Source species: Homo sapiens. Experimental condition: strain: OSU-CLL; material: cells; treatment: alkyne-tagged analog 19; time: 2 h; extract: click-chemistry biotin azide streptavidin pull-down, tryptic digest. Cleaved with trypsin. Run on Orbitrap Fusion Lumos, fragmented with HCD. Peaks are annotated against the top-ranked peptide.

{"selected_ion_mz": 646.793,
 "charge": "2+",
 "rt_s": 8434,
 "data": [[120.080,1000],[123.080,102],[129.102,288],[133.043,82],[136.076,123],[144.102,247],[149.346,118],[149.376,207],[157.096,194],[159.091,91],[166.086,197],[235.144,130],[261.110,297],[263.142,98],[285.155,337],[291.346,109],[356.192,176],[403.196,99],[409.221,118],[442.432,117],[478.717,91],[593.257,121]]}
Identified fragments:
- 166.086: y1 +F
- 157.096: b1 +(carb)-L
- 285.155: b3 +AG
- 356.192: b4 +A
- 129.102: a1
- 120.080: imm(F)
Best match: (carb)-LAGAFSSDTSFF
Confidence: 40%
Next best: none of these (60%)
Precursor neutral mass: 1291.571 Da